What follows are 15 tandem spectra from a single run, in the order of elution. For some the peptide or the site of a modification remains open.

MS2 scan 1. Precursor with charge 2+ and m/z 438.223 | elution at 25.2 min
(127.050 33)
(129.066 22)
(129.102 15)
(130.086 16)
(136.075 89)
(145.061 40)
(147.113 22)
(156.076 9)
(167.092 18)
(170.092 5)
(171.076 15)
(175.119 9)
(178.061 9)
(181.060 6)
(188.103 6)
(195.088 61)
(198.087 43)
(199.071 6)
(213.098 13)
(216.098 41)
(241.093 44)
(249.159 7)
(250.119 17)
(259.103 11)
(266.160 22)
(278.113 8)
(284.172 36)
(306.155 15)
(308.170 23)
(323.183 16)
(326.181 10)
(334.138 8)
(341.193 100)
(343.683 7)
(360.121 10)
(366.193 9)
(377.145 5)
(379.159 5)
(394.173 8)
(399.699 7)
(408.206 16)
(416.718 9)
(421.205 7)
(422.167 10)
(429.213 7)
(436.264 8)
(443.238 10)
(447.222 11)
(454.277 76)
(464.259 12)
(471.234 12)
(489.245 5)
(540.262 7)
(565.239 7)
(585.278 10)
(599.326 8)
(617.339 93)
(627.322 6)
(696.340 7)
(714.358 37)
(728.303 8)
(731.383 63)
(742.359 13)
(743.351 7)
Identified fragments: 147.113 is y1 +K; 284.172 is y2 +H; 341.193 is y3 +G; 454.277 is y4 +I; 617.339 is y5 +Y; 731.383 is y6 +N; 366.193 is y6^2; 145.061 is b1 +(carb)-T; 259.103 is b2 +N; 422.167 is b3 +Y; 129.102 is y1-18; 130.086 is y1-17; 266.160 is y2-18; 323.183 is y3-18; 436.264 is y4-18; 714.358 is y6-17; 241.093 is b2-18; 394.173 is a3; 429.213 is precursor-18^2; 167.092 is int. GH-28; 195.088 is int. GH; 250.119 is int. NY-28; 278.113 is int. NY; 308.170 is int. IGH; 471.234 is int. YIGH; 136.075 is immonium Y
Rank 1: (carb)-TNYIGHK
Reliability: fairly high
Modified residues: carbamylation on the N-terminus
Calculated monoisotopic mass: 874.4297 Da
Cleavages seen: 6 of 6
Taxon: Homo sapiens
Observed mass: 874.431 Da
Order not fixed by the main ion series: none

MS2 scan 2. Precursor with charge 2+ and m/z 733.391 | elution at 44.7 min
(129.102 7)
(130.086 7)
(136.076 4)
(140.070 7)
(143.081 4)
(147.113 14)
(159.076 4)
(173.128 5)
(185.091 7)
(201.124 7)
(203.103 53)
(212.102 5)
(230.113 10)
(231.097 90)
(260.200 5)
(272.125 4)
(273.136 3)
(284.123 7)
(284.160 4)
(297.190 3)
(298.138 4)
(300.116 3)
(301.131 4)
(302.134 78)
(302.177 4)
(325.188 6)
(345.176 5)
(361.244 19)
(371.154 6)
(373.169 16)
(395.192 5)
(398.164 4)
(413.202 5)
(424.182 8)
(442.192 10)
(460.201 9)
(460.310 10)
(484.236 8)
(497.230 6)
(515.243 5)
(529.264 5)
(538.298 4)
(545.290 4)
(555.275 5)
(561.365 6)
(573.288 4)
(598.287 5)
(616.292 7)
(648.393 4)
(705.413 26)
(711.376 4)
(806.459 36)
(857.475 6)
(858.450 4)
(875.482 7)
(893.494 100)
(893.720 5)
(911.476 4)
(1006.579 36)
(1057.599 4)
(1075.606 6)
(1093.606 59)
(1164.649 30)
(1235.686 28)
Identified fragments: 147.113 is y1 +K; 260.200 is y2 +I; 361.244 is y3 +T; 460.310 is y4 +V; 561.365 is y5 +T; 648.393 is y6 +S; 705.413 is y7 +G; 806.459 is y8 +T; 893.494 is y9 +S; 1006.579 is y10 +L; 1093.606 is y11 +S; 1164.649 is y12 +A; 1235.686 is y13 +A; 231.097 is b2 +TE; 302.134 is b3 +A; 373.169 is b4 +A; 460.201 is b5 +S; 573.288 is b6 +L; 129.102 is y1-18; 130.086 is y1-17; 875.482 is y9-18; 1075.606 is y11-18; 538.298 is y11-18^2; 284.123 is b3-18; 442.192 is b5-18; 555.275 is b6-18; 203.103 is a2; 345.176 is a4; 545.290 is a6; 143.081 is int. AA; 159.076 is int. AS; 173.128 is int. SL-28; 201.124 is int. SL; 212.102 is int. AAS-18; 230.113 is int. AAS; 272.125 is int. EAA
Rank 1: TEAASLSTGSTVTIK
Reliability: high
Modified residues: none
Calculated monoisotopic mass: 1464.7672 Da
Cleavages seen: 13 of 14
Taxon: Homo sapiens
Observed mass: 1464.767 Da
Order not fixed by the main ion series: T1-E2

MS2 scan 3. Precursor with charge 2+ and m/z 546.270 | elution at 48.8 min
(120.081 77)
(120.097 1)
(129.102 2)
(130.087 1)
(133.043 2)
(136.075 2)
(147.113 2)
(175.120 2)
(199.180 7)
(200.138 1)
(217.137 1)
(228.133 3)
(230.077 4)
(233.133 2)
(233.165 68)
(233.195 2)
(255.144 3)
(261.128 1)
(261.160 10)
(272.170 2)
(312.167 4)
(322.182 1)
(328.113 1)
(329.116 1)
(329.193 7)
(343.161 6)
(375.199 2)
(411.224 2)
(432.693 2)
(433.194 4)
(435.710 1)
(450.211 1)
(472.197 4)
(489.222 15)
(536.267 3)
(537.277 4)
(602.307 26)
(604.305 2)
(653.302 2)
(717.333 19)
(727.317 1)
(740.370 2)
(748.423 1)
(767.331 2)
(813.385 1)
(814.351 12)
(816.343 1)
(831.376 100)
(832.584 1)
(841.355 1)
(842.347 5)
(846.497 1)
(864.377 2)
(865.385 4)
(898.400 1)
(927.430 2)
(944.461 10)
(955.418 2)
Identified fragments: 175.120 is y1 +R; 272.170 is y2 +P; 329.193 is y3 +G; 489.222 is y4 +C(cam); 602.307 is y5 +L; 717.333 is y6 +D; 831.376 is y7 +N; 944.461 is y8 +I; 261.160 is b2 +FI; 375.199 is b3 +N; 255.144 is y2-17; 312.167 is y3-17; 472.197 is y4-17; 814.351 is y7-17; 927.430 is y8-17; 233.165 is a2; 200.138 is int. IN-28; 228.133 is int. IN; 230.077 is int. ND; 343.161 is int. IND; 120.081 is immonium F; 133.043 is immonium C(cam)
Rank 1: FINDLC(cam)GPR
Reliability: high
Modified residues: carbamidomethylation on C6
Calculated monoisotopic mass: 1090.5230 Da
Cleavages seen: 8 of 8
Taxon: Homo sapiens
Observed mass: 1090.525 Da
Order not fixed by the main ion series: none

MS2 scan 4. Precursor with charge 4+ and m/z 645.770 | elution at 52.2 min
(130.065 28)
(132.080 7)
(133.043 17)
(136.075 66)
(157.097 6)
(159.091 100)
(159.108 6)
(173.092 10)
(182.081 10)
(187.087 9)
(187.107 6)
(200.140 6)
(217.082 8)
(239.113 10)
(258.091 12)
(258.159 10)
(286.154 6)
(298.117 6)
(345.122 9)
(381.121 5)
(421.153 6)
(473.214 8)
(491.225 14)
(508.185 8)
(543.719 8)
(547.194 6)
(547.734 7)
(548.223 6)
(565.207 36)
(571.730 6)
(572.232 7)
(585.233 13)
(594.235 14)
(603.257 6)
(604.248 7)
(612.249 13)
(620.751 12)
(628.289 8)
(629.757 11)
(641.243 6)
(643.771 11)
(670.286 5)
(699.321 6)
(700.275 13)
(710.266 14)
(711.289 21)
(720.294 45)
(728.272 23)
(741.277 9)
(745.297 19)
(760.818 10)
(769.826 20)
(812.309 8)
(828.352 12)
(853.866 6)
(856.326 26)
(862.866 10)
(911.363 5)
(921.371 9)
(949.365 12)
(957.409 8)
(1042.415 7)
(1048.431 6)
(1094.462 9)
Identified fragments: 182.081 is y1 +Y; 491.225 is y4 +HTA; 628.289 is y5 +H; 699.321 is y6 +A; 957.409 is y8 +EE; 1094.462 is y9 +H; 547.734 is y9^2; 612.249 is y10^2 +E; 720.294 is y12^2 +SE; 769.826 is y13^2 +V; 862.866 is y14^2 +W; 345.122 is b3 +SPC(cam); 508.185 is b4 +Y; 565.207 is b5 +G; 728.272 is b6 +Y; 856.326 is b7 +Q; 1042.415 is b8 +W; 473.214 is y4-18; 603.257 is y10-18^2; 711.289 is y12-18^2; 760.818 is y13-18^2; 853.866 is y14-18^2; 547.194 is b5-18; 710.266 is b6-18; 157.097 is a2; 700.275 is a6; 173.092 is int. TA; 187.107 is int. VS; 217.082 is int. SE; 239.113 is int. HT; 258.091 is int. PC(cam); 258.159 is int. WV-28; 286.154 is int. WV; 381.121 is int. C(cam)YG; 421.153 is int. PC(cam)Y; 133.043 is immonium C(cam); 136.075 is immonium Y; 159.091 is immonium W
Rank 1: SPC(cam)YGYQWVSEEHEEAHHTAY
Reliability: high
Modified residues: carbamidomethylation on C3
Calculated monoisotopic mass: 2579.0448 Da
Cleavages seen: 14 of 20
Taxon: Homo sapiens
Observed mass: 2579.051 Da
Order not fixed by the main ion series: S1-C3, S10-E11, H18-A20

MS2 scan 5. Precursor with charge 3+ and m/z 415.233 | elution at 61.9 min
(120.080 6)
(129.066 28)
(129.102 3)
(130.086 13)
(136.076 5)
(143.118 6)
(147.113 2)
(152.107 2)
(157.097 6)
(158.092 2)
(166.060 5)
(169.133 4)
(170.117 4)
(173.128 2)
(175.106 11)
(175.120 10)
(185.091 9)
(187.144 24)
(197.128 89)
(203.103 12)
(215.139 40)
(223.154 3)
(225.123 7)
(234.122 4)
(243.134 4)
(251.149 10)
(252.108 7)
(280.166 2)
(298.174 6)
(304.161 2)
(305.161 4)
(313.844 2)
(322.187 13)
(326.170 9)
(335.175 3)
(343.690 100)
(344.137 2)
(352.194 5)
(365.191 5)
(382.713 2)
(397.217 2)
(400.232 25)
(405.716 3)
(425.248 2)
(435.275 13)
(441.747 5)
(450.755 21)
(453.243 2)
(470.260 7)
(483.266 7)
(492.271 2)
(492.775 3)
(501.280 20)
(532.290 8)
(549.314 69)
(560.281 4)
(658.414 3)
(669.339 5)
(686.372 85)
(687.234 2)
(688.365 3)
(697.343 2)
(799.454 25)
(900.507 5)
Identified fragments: 175.120 is y1 +R; 322.187 is y2 +F; 435.275 is y3 +L; 549.314 is y4 +N; 686.372 is y5 +H; 343.690 is y5^2; 799.454 is y6 +I; 400.232 is y6^2; 900.507 is y7 +T; 450.755 is y7^2; 501.280 is y8^2 +T; 243.134 is b2 +EI; 158.092 is y1-17; 305.161 is y2-17; 532.290 is y4-17; 669.339 is y5-17; 335.175 is y5-17^2; 441.747 is y7-18^2; 492.271 is y8-18^2; 225.123 is b2-18; 326.170 is b3-18; 453.243 is b8-17^2; 215.139 is a2; 175.106 is int. TT-28; 185.091 is int. TT-18; 203.103 is int. TT; 223.154 is int. IH-28; 251.149 is int. IH; 252.108 is int. HN; 365.191 is int. IHN; 120.080 is immonium F; 492.775 is y8-18^2 13C
Rank 1: EITTIHNLFR
Reliability: high
Modified residues: none
Calculated monoisotopic mass: 1242.6721 Da
Cleavages seen: 8 of 9
Taxon: Homo sapiens
Observed mass: 1242.677 Da
Order not fixed by the main ion series: E1-I2

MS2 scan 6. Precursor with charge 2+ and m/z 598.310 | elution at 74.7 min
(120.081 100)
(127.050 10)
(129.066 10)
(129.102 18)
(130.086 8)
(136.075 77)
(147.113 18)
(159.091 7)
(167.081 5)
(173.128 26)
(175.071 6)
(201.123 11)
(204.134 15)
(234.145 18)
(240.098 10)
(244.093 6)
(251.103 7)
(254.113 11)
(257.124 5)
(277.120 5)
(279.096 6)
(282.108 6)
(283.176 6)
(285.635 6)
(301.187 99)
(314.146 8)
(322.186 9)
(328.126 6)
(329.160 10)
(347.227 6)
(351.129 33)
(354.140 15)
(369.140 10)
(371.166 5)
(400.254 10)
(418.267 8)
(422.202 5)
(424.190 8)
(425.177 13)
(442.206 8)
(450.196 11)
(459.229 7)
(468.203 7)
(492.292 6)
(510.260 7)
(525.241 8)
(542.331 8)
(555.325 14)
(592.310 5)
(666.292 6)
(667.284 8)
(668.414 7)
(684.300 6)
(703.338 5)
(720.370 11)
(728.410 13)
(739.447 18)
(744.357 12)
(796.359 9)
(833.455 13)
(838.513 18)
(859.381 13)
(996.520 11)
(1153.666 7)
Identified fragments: 147.113 is y1 +K; 204.134 is y2 +G; 301.187 is y3 +P; 400.254 is y4 +V; 542.331 is y6 +AA; 728.410 is y7 +W; 369.140 is b4; 468.203 is b5 +V; 796.359 is b8 +WAA; 129.102 is y1-18; 130.086 is y1-17; 283.176 is y3-18; 282.108 is b3-18; 351.129 is b4-18; 450.196 is b5-18; 175.071 is a2; 254.113 is int. SPS(-h2o); 329.160 is int. WAA; 159.091 is immonium W
Rank 1: DSPS(-h2o)VWAAVPGK
Reliability: low
Not ruled out: D(-h2o)SPSVWAAVPGK (very low); DS(-h2o)PSVWAAVPGK (very low)
The doubt is over which residue is modified.
Taxon: Homo sapiens
Observed mass: 1194.605 Da

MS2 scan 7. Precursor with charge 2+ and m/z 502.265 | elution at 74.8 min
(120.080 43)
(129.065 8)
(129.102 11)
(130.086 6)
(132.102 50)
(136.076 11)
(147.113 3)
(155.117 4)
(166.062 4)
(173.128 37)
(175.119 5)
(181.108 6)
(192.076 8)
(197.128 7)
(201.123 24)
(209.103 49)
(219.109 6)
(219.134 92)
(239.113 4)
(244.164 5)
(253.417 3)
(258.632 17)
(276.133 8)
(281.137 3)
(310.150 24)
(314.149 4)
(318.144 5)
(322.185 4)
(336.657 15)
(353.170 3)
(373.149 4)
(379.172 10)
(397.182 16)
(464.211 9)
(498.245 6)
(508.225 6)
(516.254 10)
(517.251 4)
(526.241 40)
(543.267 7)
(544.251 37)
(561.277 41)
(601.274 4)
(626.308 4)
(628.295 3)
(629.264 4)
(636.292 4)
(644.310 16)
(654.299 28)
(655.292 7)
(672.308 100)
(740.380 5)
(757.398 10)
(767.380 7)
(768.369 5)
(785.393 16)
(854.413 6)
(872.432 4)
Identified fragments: 132.102 is y1 +L; 219.134 is y2 +S; 209.103 is b2 +AH; 310.150 is b3 +T; 397.182 is b4 +S; 544.251 is b5 +F; 672.308 is b6 +Q; 336.657 is b6^2; 785.393 is b7 +I; 872.432 is b8 +S; 201.123 is y2-18; 379.172 is b4-18; 526.241 is b5-18; 654.299 is b6-18; 767.380 is b7-18; 768.369 is b7-17; 854.413 is b8-18; 181.108 is a2; 516.254 is a5; 644.310 is a6; 757.398 is a7; 239.113 is int. HT; 276.133 is int. FQ; 464.211 is int. TSFQ; 120.080 is immonium F
Rank 1: AHTSFQISL
Reliability: high
Modified residues: none
Calculated monoisotopic mass: 1002.5134 Da
Cleavages seen: 7 of 8
Observed mass: 1002.515 Da
Order not fixed by the main ion series: A1-H2

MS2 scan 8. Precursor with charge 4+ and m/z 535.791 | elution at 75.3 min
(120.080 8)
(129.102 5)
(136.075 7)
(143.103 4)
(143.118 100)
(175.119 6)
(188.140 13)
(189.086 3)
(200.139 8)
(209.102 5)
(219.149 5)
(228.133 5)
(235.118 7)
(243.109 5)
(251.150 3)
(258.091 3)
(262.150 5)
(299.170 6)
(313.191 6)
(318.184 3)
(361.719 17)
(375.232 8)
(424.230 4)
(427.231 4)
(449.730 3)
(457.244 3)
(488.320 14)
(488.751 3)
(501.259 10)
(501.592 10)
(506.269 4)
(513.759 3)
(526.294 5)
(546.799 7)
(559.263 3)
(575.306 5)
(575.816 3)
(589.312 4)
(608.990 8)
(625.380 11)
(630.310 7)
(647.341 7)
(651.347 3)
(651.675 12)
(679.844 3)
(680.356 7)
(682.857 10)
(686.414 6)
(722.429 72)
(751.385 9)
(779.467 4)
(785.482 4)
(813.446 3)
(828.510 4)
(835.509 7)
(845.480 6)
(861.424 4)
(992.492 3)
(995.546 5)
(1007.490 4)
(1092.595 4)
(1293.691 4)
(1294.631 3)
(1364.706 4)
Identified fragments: 175.119 is y1 +R; 262.150 is y2 +S; 375.232 is y3 +L; 488.320 is y4 +L; 625.380 is y5 +H; 313.191 is y5^2; 722.429 is y6 +P; 361.719 is y6^2; 835.509 is y7 +L; 995.546 is y8 +C(cam); 1092.595 is y9 +P; 546.799 is y9^2; 575.306 is y10^2 +G; 1293.691 is y12 +GS; 647.341 is y12^2; 1364.706 is y13 +A; 682.857 is y13^2; 751.385 is y14^2 +H; 501.259 is y14^3; 299.170 is b2 +(cam)-LQ; 427.231 is b3 +Q; 526.294 is b4 +V; 589.312 is b16^3; 143.118 is a1; 200.139 is int. QV-28; 209.102 is int. HA; 228.133 is int. QV; 235.118 is int. PH; 251.150 is int. LH; 258.091 is int. PC(cam); 501.592 is y14^3 13C
Rank 1: (cam)-LQQVLHAGSGPC(cam)LPHLLSR
Reliability: medium
Observed mass: 2139.135 Da

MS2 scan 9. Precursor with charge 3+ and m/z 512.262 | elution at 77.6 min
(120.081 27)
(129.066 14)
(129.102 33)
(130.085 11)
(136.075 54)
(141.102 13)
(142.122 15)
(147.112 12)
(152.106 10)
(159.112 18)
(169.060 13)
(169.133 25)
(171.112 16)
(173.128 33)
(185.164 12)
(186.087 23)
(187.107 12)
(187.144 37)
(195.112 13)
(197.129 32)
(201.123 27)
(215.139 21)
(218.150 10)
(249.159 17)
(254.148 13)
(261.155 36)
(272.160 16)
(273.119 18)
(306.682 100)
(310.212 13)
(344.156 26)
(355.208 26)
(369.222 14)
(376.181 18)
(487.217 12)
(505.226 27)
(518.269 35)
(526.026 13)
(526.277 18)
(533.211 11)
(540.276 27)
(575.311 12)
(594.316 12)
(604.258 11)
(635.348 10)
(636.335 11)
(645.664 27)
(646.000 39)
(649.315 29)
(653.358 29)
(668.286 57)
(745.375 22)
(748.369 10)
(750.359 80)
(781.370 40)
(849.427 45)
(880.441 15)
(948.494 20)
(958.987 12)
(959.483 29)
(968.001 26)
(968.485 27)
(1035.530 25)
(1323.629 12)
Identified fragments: no ion series assigned
Rank 1: none found
Observed mass: 1533.764 Da

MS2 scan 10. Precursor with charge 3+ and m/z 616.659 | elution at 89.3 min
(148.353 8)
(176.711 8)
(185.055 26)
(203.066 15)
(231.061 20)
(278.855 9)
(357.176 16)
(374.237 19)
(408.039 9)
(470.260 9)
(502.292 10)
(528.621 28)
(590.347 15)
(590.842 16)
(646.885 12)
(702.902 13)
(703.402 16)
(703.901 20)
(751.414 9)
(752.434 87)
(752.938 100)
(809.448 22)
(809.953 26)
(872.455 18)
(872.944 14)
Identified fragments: 590.347 is y10^2; 646.885 is y11^2 +L; 703.901 is y12^2 +N; 752.434 is y13^2 +P; 809.448 is y14^2 +N; 231.061 is b2 +DD; 203.066 is a2; 752.938 is y13^2 13C; 809.953 is y14^2 13C
Rank 1: DDNPNLPRLVRPEVDV
Reliability: fairly high
Modified residues: none
Calculated monoisotopic mass: 1846.9537 Da
Cleavages seen: 5 of 15
Taxon: Homo sapiens
Observed mass: 1846.955 Da
Order not fixed by the main ion series: P7-V16

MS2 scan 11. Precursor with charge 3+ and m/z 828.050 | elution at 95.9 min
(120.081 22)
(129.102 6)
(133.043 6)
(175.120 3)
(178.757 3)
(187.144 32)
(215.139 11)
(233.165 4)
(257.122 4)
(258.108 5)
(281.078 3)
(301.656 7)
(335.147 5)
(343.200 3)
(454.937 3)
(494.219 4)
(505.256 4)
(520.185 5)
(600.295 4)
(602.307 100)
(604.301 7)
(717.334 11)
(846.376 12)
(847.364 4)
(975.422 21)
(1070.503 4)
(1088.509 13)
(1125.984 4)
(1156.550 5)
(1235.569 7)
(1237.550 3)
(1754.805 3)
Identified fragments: 175.120 is y1 +R; 335.147 is y2 +C(cam); 505.256 is y4 +GI; 602.307 is y5 +P; 301.656 is y5^2; 717.334 is y6 +D; 846.376 is y7 +E; 975.422 is y8 +E; 1088.509 is y9 +L; 1235.569 is y10 +F; 215.139 is b2 +TL; 343.200 is b3 +Q; 600.295 is b5 +QE; 1125.984 is y18-17^2; 1070.503 is b9-17; 187.144 is a2; 257.122 is int. QQ; 258.108 is int. QE; 520.185 is int. PDFC(cam); 120.081 is immonium F; 133.043 is immonium C(cam)
Rank 1: TLQQEKPDFC(cam)FLEEDPGIC(cam)R
Reliability: high
Modified residues: carbamidomethylation on C10 and carbamidomethylation on C19
Calculated monoisotopic mass: 2481.1304 Da
Cleavages seen: 12 of 19
Taxon: Homo sapiens
Observed mass: 2481.128 Da
Order not fixed by the main ion series: T1-L2, Q4-E5, K6-C10, G17-I18

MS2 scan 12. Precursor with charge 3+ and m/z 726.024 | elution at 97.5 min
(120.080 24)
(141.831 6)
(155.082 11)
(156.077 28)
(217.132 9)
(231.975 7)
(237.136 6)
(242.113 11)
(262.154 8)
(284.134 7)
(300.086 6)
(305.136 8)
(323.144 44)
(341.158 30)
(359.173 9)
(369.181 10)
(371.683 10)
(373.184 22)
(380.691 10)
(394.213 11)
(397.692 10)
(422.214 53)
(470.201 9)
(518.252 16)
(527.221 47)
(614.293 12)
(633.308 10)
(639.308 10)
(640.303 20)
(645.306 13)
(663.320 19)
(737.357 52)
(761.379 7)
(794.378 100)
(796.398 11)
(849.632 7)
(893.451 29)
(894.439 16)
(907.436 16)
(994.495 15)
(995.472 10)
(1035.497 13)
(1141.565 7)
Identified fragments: 156.077 is y1 +H; 284.134 is y3 +GA; 341.158 is y4 +G; 470.201 is y5 +E; 527.221 is y6 +G; 640.303 is y7 +L; 737.357 is y8 +P; 369.181 is y8^2; 794.378 is y9 +G; 397.692 is y9^2; 893.451 is y10 +V; 994.495 is y11 +T; 1141.565 is y12 +F; 323.144 is b3 +GQH; 422.214 is b4 +V; 663.320 is b7 +PGS; 380.691 is b8^2 +P; 907.436 is b9 +F; 1035.497 is b10 +Q; 518.252 is b10^2; 305.136 is b3-18; 645.306 is b7-18; 371.683 is b8-18^2; 633.308 is b12-18^2; 155.082 is int. PG; 237.136 is int. HV; 242.113 is int. PGS; 373.184 is int. PFQ; 614.293 is int. PGSPFQ; 120.080 is immonium F
Rank 1: GQHVPGSPFQFTVGPLGEGGAH
Reliability: high
Modified residues: none
Calculated monoisotopic mass: 2175.0498 Da
Cleavages seen: 16 of 21
Observed mass: 2175.050 Da
Order not fixed by the main ion series: G1-H3, P5-S7, G20-A21

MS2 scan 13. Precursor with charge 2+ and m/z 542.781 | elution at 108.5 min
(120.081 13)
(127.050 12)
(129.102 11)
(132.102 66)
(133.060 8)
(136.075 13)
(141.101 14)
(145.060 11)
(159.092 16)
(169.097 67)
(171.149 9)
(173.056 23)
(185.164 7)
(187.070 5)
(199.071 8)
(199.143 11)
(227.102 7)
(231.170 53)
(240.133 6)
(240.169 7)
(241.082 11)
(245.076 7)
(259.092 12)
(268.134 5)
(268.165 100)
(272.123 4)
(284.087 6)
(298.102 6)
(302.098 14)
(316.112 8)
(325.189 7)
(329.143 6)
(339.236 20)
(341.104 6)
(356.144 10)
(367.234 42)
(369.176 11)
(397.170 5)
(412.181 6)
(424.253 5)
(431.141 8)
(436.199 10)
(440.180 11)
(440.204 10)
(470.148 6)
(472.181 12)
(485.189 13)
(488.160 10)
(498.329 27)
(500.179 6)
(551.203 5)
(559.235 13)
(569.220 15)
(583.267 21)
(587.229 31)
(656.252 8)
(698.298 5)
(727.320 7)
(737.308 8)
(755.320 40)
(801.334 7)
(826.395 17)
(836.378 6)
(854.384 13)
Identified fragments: 132.102 is y1 +I; 231.170 is y2 +V; 498.329 is y5 +PAV; 173.056 is b2 +GD; 302.098 is b3 +E; 431.141 is b4 +E; 488.160 is b5 +G; 587.229 is b6 +V; 755.320 is b8 +PA; 854.384 is b9 +V; 284.087 is b3-18; 470.148 is b5-18; 569.220 is b6-18; 737.308 is b8-18; 836.378 is b9-18; 145.060 is a2; 559.235 is a6; 727.320 is a8; 826.395 is a9; 268.165 is int. VPA; 298.102 is int. EEG-18; 316.112 is int. EEG; 325.189 is int. GVPA; 367.234 is int. VPAV
Rank 1: GDEEGVPAVVI
Reliability: high
Modified residues: none
Calculated monoisotopic mass: 1083.5448 Da
Cleavages seen: 8 of 10
Taxon: Homo sapiens
Observed mass: 1083.547 Da
Order not fixed by the main ion series: G1-D2, P7-A8

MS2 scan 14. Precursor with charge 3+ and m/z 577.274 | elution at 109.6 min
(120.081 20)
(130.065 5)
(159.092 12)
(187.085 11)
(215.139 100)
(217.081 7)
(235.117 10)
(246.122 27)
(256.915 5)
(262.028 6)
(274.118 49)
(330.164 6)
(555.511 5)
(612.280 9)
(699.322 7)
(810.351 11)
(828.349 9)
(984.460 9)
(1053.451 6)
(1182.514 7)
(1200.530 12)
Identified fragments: 215.139 is y2 +PV; 330.164 is y3 +D; 274.118 is b2 +SW; 984.460 is b8; 1200.530 is b10 +SE; 1182.514 is b10-18; 246.122 is a2; 217.081 is int. ES; 235.117 is int. PH; 612.280 is int. PHTFE; 120.081 is immonium F; 159.092 is immonium W
Rank 1: SWVPHTFESELSDPV
Reliability: fairly high
Modified residues: none
Calculated monoisotopic mass: 1728.7995 Da
Cleavages seen: 5 of 14
Taxon: Homo sapiens
Observed mass: 1728.800 Da
Order not fixed by the main ion series: S1-W2, V3-E8, S9-E10, L11-S12, P14-V15

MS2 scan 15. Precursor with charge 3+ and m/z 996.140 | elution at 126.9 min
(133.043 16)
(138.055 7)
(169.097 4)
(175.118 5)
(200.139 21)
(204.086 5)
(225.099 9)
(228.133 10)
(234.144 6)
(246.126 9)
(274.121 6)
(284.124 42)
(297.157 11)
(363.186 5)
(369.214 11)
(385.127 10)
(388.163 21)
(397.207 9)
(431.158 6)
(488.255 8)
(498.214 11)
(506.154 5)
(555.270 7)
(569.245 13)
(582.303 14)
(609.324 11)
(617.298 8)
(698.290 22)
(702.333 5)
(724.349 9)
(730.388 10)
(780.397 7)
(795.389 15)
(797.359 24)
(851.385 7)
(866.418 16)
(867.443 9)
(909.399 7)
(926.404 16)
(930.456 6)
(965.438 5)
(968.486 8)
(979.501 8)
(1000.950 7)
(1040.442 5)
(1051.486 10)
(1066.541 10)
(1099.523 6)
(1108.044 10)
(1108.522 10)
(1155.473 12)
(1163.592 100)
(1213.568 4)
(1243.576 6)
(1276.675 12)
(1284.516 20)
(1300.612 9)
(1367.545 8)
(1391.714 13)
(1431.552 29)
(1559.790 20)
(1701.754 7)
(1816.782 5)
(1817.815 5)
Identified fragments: 175.118 is y1 +R; 488.255 is y4 +AQN; 617.298 is y5 +E; 730.388 is y6 +L; 867.443 is y7 +H; 968.486 is y8 +T; 1099.523 is y9 +M; 1213.568 is y10 +N; 1300.612 is y11 +S; 1701.754 is y15; 851.385 is y15^2; 1816.782 is y16 +D; 965.438 is y17^2 +I; 1000.950 is y18^2 +A; 1051.486 is y19^2 +T; 1243.576 is y23^2; 228.133 is b2 +NL; 388.163 is b3 +C(cam); 200.139 is a2; 133.043 is immonium C(cam)
Rank 1: NLC(cam)IGDVITAIDGENTSNMTHLEAQNR
Reliability: high
Modified residues: carbamidomethylation on C3
Calculated monoisotopic mass: 2985.3920 Da
Cleavages seen: 17 of 26
Taxon: Homo sapiens
Observed mass: 2985.398 Da
Order not fixed by the main ion series: N1-L2, G5-I8, G13-T16, A24-N26

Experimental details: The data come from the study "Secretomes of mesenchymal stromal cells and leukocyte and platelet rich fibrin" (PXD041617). Sample source (organism): Homo sapiens. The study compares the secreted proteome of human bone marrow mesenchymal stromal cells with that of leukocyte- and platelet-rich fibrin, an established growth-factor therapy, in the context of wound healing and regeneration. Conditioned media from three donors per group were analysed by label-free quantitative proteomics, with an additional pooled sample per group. The sample: material: L-PRF conditioned medium; extract: conditioned medium, 3 kDa ultrafiltration. Digestion enzyme: trypsin. The mass spectrometer used was LTQ Orbitrap Elite, with HCD as the fragmentation method.